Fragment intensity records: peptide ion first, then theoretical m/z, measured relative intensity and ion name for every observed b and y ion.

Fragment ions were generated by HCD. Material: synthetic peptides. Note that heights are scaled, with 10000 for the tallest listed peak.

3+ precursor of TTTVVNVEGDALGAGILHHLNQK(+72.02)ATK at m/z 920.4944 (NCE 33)
147.113 [2429] = y(1)
203.103 [2415] = b(2)
248.160 [1015] = y(2)
304.150 [2654] = b(3)
319.198 [2952] = y(3)
403.219 [2834] = b(4)
502.287 [806] = b(5)
519.314 [1427] = y(4)
574.812 [883] = y(9)^2
616.330 [649] = b(6)
647.372 [1010] = y(5)
715.398 [860] = b(7)
716.407 [728] = y(12)^2
751.926 [963] = y(13)^2
761.415 [2404] = y(6)
780.436 [4060] = y(14)^2
836.978 [2229] = y(15)^2
872.497 [4619] = y(16)^2
874.499 [2021] = y(7)
930.010 [1239] = y(17)^2
958.521 [5498] = y(18)^2
1011.558 [4915] = y(8)
1023.042 [10000] = y(19)^2
1072.577 [3762] = y(20)^2
1121.085 [2465] = b(22)^2
1129.598 [7700] = y(21)^2
1148.617 [3813] = y(9)
1179.132 [5933] = y(22)^2
1228.666 [906] = y(23)^2
1261.701 [3542] = y(10)
1431.807 [2683] = y(12)
1498.775 [1209] = b(16)
1502.844 [1259] = y(13)
1559.865 [3118] = y(14)

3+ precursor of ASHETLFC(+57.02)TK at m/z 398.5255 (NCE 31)
147.113 [5210] = y(1)
159.076 [1450] = b(2)
204.599 [211] = y(3)^2
213.093 [354] = b(4)^2
248.160 [4668] = y(2)
278.133 [1964] = y(4)^2
296.135 [1255] = b(3)
334.675 [56] = y(5)^2
408.191 [6011] = y(3)
425.178 [1494] = b(4)
518.250 [1644] = y(8)^2
526.226 [3335] = b(5)
555.260 [10000] = y(4)
561.766 [1764] = y(9)^2
668.344 [873] = y(5)
786.378 [87] = b(7)
898.434 [297] = y(7)

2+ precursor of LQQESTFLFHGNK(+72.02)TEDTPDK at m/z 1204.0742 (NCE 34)
147.113 [1268] = y(1)
242.150 [3447] = b(2)
262.140 [2771] = y(2)
359.193 [10000] = y(3)
370.208 [2150] = b(3)
460.240 [5874] = y(4)
704.310 [1965] = y(6)
1176.538 [5288] = y(10)
1313.597 [4561] = y(11)
1460.665 [2744] = y(12)

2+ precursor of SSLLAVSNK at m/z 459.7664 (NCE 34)
147.113 [4648] = y(1)
175.071 [2350] = b(2)
261.156 [2852] = y(2)
288.155 [2292] = b(3)
348.188 [7793] = y(3)
401.239 [289] = b(4)
447.256 [4072] = y(4)
518.293 [10000] = y(5)
631.377 [6636] = y(6)
744.461 [2145] = y(7)
831.493 [285] = y(8)

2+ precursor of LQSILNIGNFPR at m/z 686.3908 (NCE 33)
175.119 [10000] = y(1)
242.150 [3010] = b(2)
272.172 [1616] = y(2)
329.182 [1392] = b(3)
409.219 [636] = y(7)^2
590.305 [3110] = y(5)
703.389 [976] = y(6)
817.432 [2020] = y(7)
930.516 [3257] = y(8)
1043.600 [923] = y(9)
1130.632 [5356] = y(10)

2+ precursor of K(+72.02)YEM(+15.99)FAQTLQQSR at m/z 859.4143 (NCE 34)
175.119 [5474] = y(1)
262.151 [2499] = y(2)
364.187 [5059] = b(2)
390.210 [3086] = y(3)
493.229 [6211] = b(3)
518.268 [3433] = y(4)
631.352 [3352] = y(5)
640.265 [863] = b(4)
732.400 [6313] = y(6)
931.496 [10000] = y(8)
1078.564 [6641] = y(9)
1225.599 [2076] = y(10)
1354.642 [1978] = y(11)

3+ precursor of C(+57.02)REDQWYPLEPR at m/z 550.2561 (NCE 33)
175.119 [1174] = y(1)
272.172 [3542] = y(2)
306.179 [2019] = y(5)^2
317.139 [88] = b(2)
345.137 [231] = b(5)^2
387.711 [133] = y(6)^2
401.214 [390] = y(3)
438.177 [244] = b(6)^2
446.182 [99] = b(3)
514.298 [968] = y(4)
561.209 [1857] = b(4)
611.351 [10000] = y(5)
689.267 [3872] = b(5)
774.414 [1110] = y(6)
875.346 [3730] = b(6)
960.494 [112] = y(7)
1038.410 [679] = b(7)

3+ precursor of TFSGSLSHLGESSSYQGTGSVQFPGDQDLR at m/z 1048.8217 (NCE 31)
175.119 [2410] = y(1)
202.119 [202] = y(3)^2
249.123 [616] = b(2)
266.148 [331] = y(4)^2
288.203 [1469] = y(2)
336.155 [112] = b(3)
400.698 [731] = y(7)^2
403.230 [179] = y(3)
474.233 [1475] = y(8)^2
494.248 [102] = b(10)^2
531.289 [931] = y(4)
538.262 [76] = y(9)^2
602.286 [141] = b(12)^2
631.312 [253] = y(11)^2
646.315 [641] = y(5)
703.337 [1062] = y(6)
710.347 [508] = y(13)^2
770.849 [207] = b(15)^2
800.390 [10000] = y(7)
817.384 [69] = b(8)
834.879 [1278] = b(16)^2
884.418 [916] = y(16)^2
930.468 [302] = b(9)
947.458 [2566] = y(8)
987.489 [536] = b(10)
1075.517 [3264] = y(9)
1079.488 [333] = y(20)^2
1099.503 [105] = b(22)^2
1116.532 [977] = b(11)
1173.038 [1466] = b(23)^2
1174.585 [1333] = y(10)
1261.617 [920] = y(11)
1290.596 [138] = b(13)
1318.639 [609] = y(12)
1376.644 [213] = y(26)^2
1377.628 [38] = b(14)
1419.686 [269] = y(13)
1448.671 [76] = y(28)^2
1476.708 [948] = y(14)
1540.691 [485] = b(15)
1604.766 [247] = y(15)
1668.750 [463] = b(16)

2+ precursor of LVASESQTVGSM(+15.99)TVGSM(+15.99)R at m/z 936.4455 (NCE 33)
175.119 [2363] = y(1)
213.160 [7661] = b(2)
284.197 [2458] = b(3)
371.229 [858] = b(4)
409.186 [1052] = y(3)
466.208 [6826] = y(4)
565.276 [1702] = y(5)
666.324 [1873] = y(6)
813.359 [718] = y(7)
816.410 [669] = b(8)
900.391 [1317] = y(8)
957.413 [10000] = y(9)
1056.481 [3835] = y(10)
1157.529 [3518] = y(11)
1285.588 [1078] = y(12)
1372.620 [1833] = y(13)
1659.731 [652] = y(16)

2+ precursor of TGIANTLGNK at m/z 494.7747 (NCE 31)
147.113 [10000] = y(1)
159.076 [1775] = b(2)
261.156 [2050] = y(2)
272.160 [2976] = b(3)
318.177 [1714] = y(3)
343.198 [185] = b(4)
359.198 [286] = y(7)^2
415.740 [388] = y(8)^2
532.309 [1074] = y(5)
558.288 [107] = b(6)
646.352 [2428] = y(6)
717.389 [6372] = y(7)
830.473 [648] = y(8)
887.495 [961] = y(9)

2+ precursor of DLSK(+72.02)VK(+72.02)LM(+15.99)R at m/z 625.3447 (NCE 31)
175.119 [7100] = y(1)
229.118 [7979] = b(2)
308.171 [63] = b(5)^2
316.150 [2488] = b(3)
318.181 [786] = y(4)^2
322.154 [2568] = y(2)
435.238 [3884] = y(3)
467.773 [260] = y(6)^2
511.289 [2045] = y(7)^2
538.289 [63] = b(8)^2
615.335 [926] = b(5)
635.354 [8530] = y(4)
734.423 [10000] = y(5)
815.451 [406] = b(6)
934.539 [2258] = y(6)
1021.571 [5190] = y(7)
1075.570 [128] = b(8)

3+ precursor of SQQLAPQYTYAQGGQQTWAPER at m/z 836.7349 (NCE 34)
175.119 [4468] = y(1)
216.098 [3794] = b(2)
304.162 [626] = y(2)
344.156 [4910] = b(3)
380.193 [302] = y(6)^2
401.214 [10000] = y(3)
457.241 [2491] = b(4)
472.251 [6860] = y(4)
528.278 [2498] = b(5)
658.331 [3481] = y(5)
753.389 [421] = b(7)
759.378 [3555] = y(6)
887.437 [2881] = y(7)
916.452 [367] = b(8)
1015.496 [851] = y(8)
1017.500 [513] = b(9)
1072.517 [2250] = y(9)
1129.538 [7173] = y(10)
1257.597 [3794] = y(11)
1328.634 [3245] = y(12)
1491.698 [1693] = y(13)
1493.702 [518] = b(14)
1592.745 [956] = y(14)
1755.808 [700] = y(15)

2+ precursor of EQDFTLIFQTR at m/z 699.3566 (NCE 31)
175.119 [10000] = y(1)
258.108 [1192] = b(2)
276.167 [1155] = y(2)
332.692 [143] = y(5)^2
373.135 [625] = b(3)
404.225 [1116] = y(3)
513.293 [217] = y(8)^2
520.204 [45] = b(4)
551.294 [4238] = y(4)
621.251 [156] = b(5)
664.378 [3535] = y(5)
777.462 [2524] = y(6)
878.509 [3352] = y(7)
1025.578 [1536] = y(8)
1140.605 [1898] = y(9)
1268.663 [29] = y(10)

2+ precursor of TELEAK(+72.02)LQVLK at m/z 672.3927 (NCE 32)
147.113 [3447] = y(1)
231.098 [1475] = b(2)
260.197 [10000] = y(2)
344.182 [275] = b(3)
359.265 [318] = y(3)
487.324 [414] = y(4)
493.264 [40] = b(8)^2
542.798 [177] = b(9)^2
600.408 [389] = y(5)
621.869 [162] = y(10)^2
800.524 [188] = y(6)
871.561 [361] = y(7)
1000.604 [294] = y(8)
1113.688 [93] = y(9)